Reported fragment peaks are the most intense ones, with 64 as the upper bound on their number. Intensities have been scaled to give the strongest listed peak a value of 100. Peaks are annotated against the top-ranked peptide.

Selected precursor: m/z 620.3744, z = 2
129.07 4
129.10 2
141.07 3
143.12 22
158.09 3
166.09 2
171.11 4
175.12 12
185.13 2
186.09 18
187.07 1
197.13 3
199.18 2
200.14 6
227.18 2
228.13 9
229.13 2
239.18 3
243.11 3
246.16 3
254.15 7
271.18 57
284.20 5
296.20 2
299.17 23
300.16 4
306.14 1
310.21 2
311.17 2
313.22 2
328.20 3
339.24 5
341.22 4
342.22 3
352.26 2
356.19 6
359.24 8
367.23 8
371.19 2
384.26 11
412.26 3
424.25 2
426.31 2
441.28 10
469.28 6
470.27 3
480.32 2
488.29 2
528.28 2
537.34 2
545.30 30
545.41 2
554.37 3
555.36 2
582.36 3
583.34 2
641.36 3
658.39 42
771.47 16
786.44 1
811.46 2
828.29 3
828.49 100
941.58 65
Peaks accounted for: y1 +R at 175.12, y2 +A at 246.16, y3 +L at 359.24, y4 +E at 488.29, y5 +G at 545.30, y6 +L at 658.39, y7 +I at 771.47, y8 +G at 828.49, y9 +L at 941.58, b2 +AG at 129.07, b3 +G at 186.09, b4 +I at 299.17, b5 +L at 412.26, b6 +G at 469.28, b7 +I at 582.36, y2-NH3 at 229.13, y3-NH3 at 342.22, y5-NH3 at 528.28, y6-NH3 at 641.36, y8-NH3 at 811.46, a3 at 158.09, a4 at 271.18, a5 at 384.26, a6 at 441.28, a7 at 554.37, int GI-CO at 143.12, int GI at 171.11, int LA at 185.13, int GE at 187.07, int IL-CO at 199.18, int IL at 227.18, int GGI at 228.13, int GIL at 284.20, int LGE at 300.16, int GGIL at 341.22, int GELA at 371.19
Sequence: AGGILGILGELAR
Probability correct: 0.99
Modified residues: none
Elemental formula: C55H98N16O16
Calculated monoisotopic mass: 1238.7347 Da
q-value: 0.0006
From protein: Dihydroxy-acid dehydratase (ilvD, Q1LEH9)
Residues: 332-344
Precursor neutral mass: 1238.734 Da
Residues the ladder does not order: A1-G2

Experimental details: Material from Cupriavidus metallidurans CH34 was analysed. Recorded for this sample: medium: Tris-buffered mineral salt medium with sodium gluconate. Proteins were subjected to digestion with trypsin. Note that the data were acquired on Orbitrap Exploris 480 with HCD fragmentation.